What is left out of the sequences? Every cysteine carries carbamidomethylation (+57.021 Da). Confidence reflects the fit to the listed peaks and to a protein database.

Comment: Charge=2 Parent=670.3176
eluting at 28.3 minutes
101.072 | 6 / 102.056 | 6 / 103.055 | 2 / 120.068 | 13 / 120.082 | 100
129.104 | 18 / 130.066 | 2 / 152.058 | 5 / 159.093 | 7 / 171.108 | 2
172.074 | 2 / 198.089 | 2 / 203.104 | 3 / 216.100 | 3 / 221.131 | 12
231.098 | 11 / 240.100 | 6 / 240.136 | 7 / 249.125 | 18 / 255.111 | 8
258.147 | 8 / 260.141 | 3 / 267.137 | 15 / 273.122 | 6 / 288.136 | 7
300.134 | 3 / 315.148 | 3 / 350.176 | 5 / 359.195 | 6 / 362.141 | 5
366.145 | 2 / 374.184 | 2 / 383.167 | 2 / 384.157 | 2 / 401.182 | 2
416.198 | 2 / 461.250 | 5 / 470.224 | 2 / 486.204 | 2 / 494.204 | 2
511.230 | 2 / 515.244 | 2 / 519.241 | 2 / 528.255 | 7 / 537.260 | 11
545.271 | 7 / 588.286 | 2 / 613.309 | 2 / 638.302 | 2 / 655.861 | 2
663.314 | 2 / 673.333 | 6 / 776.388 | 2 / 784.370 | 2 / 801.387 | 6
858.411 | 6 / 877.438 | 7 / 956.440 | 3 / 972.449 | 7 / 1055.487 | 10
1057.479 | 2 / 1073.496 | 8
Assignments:
267.137  y2 +FT
258.147  b2 +KE
359.195  b3 +T
545.271  b4 +W
673.333  b5 +Q
801.387  b6 +Q
858.411  b7 +G
972.449  b8 +N
1073.496  b9 +T
537.260  b9(2+)
102.056  y1-18
249.125  y2-18
350.176  y3-18
240.136  b2-18
528.255  b4-17
784.370  b6-17
1055.487  b9-18
172.074  internal GN
198.089  internal NT-18
203.104  internal ET-28
216.100  internal NT
231.098  internal ET
255.111  internal GNT-18
260.141  internal TW-28
273.122  internal GNT
288.136  internal TW
315.148  internal WQ
101.072  imm(Q)
120.082  imm(F)
159.093  imm(W)
Candidate peptides:
* KETWQQGNTFT (confidence 99%)
Modified residues: none
Calculated monoisotopic mass: 1338.6204 Da
Error: +0.2 ppm
Intensity explained: 71%
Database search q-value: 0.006
Neutral mass: 1338.621 Da
Termini: one end was not made by the enzyme
Order not shown by the fragments: K1-E2, F10-T11

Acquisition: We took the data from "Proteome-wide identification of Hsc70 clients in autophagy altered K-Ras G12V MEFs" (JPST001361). This sample is of Mus musculus origin. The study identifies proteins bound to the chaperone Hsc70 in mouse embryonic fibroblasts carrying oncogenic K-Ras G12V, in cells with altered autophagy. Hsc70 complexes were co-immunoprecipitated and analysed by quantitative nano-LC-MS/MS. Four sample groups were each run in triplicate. Sample details: strain: mouse embryonic fibroblasts, K-Ras G12V; material: cells; extract: Hsc70 co-immunoprecipitation. Peptides were generated by digestion with trypsin. Source instrument: Q Exactive.